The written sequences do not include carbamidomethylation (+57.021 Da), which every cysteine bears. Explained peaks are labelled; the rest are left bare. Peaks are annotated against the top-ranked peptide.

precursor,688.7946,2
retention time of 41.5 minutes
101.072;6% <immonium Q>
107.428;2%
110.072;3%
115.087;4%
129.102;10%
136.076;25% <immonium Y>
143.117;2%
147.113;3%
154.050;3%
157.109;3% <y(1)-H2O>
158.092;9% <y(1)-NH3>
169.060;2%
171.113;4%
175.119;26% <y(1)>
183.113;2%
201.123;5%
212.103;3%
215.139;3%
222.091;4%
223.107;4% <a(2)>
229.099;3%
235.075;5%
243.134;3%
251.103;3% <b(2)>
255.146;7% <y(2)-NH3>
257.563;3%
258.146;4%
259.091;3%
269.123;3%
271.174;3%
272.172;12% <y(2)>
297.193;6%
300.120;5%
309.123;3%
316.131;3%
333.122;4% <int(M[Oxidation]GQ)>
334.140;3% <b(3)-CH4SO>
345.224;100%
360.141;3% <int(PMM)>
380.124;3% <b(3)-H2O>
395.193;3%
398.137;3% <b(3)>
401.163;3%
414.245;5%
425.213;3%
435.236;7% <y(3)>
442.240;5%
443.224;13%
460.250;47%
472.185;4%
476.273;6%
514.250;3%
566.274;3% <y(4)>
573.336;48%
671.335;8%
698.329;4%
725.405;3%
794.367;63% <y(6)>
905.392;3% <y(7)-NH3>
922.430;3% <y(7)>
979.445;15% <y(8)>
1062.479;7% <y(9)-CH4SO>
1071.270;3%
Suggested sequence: YSM[Oxidation]GQPMMYPR
Estimated probability: 99%
Mods: oxidation on M3
Bond coverage: 8 of 10
Order taken from the database: Y1-S2, P6-M7

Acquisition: Cleavage enzyme: trypsin. Instrument used: Q Exactive. Fragmentation used: HCD.